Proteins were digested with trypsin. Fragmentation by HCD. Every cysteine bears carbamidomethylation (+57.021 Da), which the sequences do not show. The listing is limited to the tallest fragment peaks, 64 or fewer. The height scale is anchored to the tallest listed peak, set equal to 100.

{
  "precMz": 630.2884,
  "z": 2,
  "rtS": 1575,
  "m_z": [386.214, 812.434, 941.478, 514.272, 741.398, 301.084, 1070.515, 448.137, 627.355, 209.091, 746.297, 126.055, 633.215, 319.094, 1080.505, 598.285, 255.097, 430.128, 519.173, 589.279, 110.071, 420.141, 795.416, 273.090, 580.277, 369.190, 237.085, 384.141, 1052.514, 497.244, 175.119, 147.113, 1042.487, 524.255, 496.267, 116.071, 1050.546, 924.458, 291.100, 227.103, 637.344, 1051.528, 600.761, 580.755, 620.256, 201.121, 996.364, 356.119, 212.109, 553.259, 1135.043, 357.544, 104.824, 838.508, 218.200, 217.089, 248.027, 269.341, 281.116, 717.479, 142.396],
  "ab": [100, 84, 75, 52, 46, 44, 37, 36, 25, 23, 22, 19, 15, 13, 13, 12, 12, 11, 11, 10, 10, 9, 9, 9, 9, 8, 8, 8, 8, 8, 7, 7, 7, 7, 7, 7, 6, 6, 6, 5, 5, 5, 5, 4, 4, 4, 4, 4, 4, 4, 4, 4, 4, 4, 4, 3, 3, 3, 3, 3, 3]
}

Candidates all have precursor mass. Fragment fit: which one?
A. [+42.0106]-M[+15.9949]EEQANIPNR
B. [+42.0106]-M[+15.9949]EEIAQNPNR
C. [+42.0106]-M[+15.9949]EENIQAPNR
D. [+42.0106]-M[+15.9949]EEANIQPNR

The answer is D. Matches (b and y ions) = 7 for A, 7 for B, 7 for C and 13 for D.

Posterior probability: 99%
Fragment annotation:
y(1): 175.12
y(3): 386.21
y(4): 514.27
y(5): 627.36
y(6): 741.40
y(7): 812.43
y(8): 941.48
y(9): 1070.52
b(2): 319.09
b(3): 448.14
b(4): 519.17
b(5): 633.22
b(6): 746.30
y(3)-NH3: 369.19
y(4)-NH3: 497.24
y(7)-NH3: 795.42
y(8)-NH3: 924.46
y(9)-H2O: 1052.51
b(2)-CH4SO: 255.10
b(2)-H2O: 301.08
b(3)-CH4SO: 384.14
b(3)-H2O: 430.13
a(2): 291.10
a(3): 420.14
p-CH4SO 2+: 598.29